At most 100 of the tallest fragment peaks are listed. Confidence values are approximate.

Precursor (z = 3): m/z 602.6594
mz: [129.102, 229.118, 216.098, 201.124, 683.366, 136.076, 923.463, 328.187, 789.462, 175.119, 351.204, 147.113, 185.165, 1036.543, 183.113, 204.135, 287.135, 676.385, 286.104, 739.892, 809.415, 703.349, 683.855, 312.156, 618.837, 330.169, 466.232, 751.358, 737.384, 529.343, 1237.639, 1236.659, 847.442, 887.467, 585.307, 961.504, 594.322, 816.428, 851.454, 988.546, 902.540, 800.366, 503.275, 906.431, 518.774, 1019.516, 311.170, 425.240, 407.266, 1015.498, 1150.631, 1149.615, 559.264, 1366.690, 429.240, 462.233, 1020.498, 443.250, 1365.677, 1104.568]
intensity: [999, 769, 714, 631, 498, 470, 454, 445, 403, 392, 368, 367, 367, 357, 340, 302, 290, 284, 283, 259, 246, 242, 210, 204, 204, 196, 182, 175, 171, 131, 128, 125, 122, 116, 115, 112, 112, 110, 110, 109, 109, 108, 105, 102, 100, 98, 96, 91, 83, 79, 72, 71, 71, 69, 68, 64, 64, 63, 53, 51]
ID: LDVLESLLNSQKDFGK (prob. 99%)
Modified residues: none
Bonds covered: 13 of 15
Protein's organism: Mus musculus
Precursor neutral mass: 1804.956 Da
Stretches of unproven order: L1-D2, S10-Q11
Annotation:
129.102,y1-18
147.113,y1
201.124,a2
204.135,y2
216.098,int. SQ
229.118,b2
312.156,int. LES-18
328.187,b3
330.169,int. LES
351.204,y3
443.250,int. LESL
462.233,y8^2
466.232,y4
518.774,y9^2
594.322,y5
618.837,y11^2
683.366,y12^2
739.892,y13^2
809.415,y7
906.431,y8-17
923.463,y8
1019.516,y9-17
1036.543,y9
1149.615,y10
1236.659,y11

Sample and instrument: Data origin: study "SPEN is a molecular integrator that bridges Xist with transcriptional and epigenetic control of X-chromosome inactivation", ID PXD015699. The specimen is from Mus musculus. Conditions of this sample: material: nuclear extract; extract: GFP-trap immunoprecipitate. Proteins were subjected to digestion with trypsin. Instrument: Q Exactive HF-X; fragmentation: HCD.